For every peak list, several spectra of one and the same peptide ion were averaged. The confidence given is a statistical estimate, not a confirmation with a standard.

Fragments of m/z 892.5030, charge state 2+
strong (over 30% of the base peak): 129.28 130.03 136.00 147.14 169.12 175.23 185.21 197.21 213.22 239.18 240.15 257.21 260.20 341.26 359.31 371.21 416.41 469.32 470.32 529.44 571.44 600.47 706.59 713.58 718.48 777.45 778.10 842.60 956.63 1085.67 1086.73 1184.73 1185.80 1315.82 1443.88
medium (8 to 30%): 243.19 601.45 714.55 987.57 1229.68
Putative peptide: VIQQMVENEIALGVLK
How sure: 99%
Chemical formula: C79H138N20O24S
Share of listed intensity explained: 62%
Cleavages seen: 14 of 15
Order not fixed by the main ion series: V1-I2
Matched peaks:
mz,ion
147.14,y1
260.20,y2
359.31,y3
416.41,y4
529.44,y5
600.47,y6
713.58,y7
842.60,y8
956.63,y9
1085.67,y10
1184.73,y11
1315.82,y12
1443.88,y13
213.22,b2
341.26,b3
469.32,b4
243.19,y2-NH3
185.21,a2
601.45,y6 13C
714.55,y7 13C
1086.73,y10 13C
1185.80,y11 13C

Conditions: The sample material stems from Zea mays. Peptides were fragmented with HCD. MS2 resolution: low (0.5 m/z tolerance).